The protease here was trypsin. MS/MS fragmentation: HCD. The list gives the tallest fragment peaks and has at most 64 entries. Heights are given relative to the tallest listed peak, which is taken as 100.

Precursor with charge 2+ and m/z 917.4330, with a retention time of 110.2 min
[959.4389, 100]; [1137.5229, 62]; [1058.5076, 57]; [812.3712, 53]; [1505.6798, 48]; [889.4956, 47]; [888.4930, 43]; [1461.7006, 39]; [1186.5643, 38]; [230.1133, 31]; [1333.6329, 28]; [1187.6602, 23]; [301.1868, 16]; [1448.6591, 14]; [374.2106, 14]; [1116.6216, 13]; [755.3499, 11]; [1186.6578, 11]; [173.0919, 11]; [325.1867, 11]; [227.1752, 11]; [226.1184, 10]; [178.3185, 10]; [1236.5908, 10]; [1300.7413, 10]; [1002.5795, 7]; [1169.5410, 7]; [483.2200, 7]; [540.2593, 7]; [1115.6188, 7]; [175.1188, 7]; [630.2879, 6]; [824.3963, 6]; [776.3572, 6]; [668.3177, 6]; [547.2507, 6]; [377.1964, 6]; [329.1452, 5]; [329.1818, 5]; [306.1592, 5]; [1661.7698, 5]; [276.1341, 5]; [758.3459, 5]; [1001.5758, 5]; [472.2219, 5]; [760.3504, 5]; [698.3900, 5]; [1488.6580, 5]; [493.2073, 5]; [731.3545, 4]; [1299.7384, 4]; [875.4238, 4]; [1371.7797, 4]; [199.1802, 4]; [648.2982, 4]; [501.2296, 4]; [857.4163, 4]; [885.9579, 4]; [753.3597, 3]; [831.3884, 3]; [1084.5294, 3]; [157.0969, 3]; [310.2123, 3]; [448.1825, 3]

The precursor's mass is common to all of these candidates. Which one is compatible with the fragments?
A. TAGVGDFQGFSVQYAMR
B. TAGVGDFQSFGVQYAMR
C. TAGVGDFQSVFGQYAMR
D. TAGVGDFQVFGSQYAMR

D
b and y ions matched to peaks: 19 for A, 20 for B, 19 for C and 22 for D.

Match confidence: 99%
What each peak is:
GV internal	157.10
b2	173.09
y1	175.12
b3	230.11
FQ internal	276.13
a4	301.19
y2	306.16
GVGD internal	329.15
b4	329.18
y3	377.20
GDFQ internal	448.18
b6-H2O	483.22
b6	501.23
y4	540.26
b7-H2O	630.29
b7	648.30
y5	668.32
y6	755.35
b8-H2O	758.35
b8	776.36
y7	812.37
y15^2+	831.39
b9-H2O	857.42
b9	875.42
y8	959.44
y9	1058.51
y10-NH3	1169.54
y10	1186.56
y11	1333.63
y12	1448.66
y13-NH3	1488.66
y13	1505.68
y15	1661.77
Probably co-isolated: LLM(ox)PQVPTDAFIDAC(cam)K (2+, m/z 917.96): b2 227.18, b3 374.21, y4 493.21, b6 698.39, y6 753.36, y7 824.40, y10 1137.52, y11 1236.59, y13 1461.70